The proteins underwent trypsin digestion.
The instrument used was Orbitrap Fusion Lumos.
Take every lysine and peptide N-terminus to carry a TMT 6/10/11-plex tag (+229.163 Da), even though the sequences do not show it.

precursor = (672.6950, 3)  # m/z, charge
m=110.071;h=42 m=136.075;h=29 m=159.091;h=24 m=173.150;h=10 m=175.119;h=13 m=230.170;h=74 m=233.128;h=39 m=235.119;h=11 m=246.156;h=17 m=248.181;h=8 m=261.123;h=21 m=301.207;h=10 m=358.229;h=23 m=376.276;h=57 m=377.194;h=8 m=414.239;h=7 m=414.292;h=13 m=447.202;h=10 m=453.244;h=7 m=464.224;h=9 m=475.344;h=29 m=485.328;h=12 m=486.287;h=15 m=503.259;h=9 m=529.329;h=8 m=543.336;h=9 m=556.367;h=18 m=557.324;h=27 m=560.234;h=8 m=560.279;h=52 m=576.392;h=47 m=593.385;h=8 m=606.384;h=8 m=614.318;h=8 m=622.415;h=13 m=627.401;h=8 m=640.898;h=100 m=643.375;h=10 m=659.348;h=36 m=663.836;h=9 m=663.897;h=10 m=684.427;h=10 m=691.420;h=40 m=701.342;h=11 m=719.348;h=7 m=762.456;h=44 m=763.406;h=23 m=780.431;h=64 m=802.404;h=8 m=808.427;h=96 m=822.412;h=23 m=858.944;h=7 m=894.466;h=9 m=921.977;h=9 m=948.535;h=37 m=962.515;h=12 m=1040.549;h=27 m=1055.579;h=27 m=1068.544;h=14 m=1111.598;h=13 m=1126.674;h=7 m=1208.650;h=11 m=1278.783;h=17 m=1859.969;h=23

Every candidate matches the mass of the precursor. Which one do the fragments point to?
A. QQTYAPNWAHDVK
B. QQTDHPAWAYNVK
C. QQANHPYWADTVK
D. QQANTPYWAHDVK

C. b and y ions matched to peaks: 4 for A, 4 for B, 14 for C and 5 for D.

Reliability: 99%
Peak assignments: 808.427 [b5]; 230.170 [whole tag]; 780.431 [a5]; 376.276 [y1]; 576.392 [y3]; 762.456 [y5]; 110.071 [Imm-H]; 691.420 [y4]; 948.535 [y6]; 136.075 [Imm-Y]; 475.344 [y2]; 557.324 [b3]; 1040.549 [a7]; 159.091 [Imm-W]; 358.229 [b1]; 486.287 [b2]; 1068.544 [b7]; 1111.598 [y7]; 1208.650 [y8]; 447.202 [internal PYW]; 529.329 [a3]; 453.244 [b6++]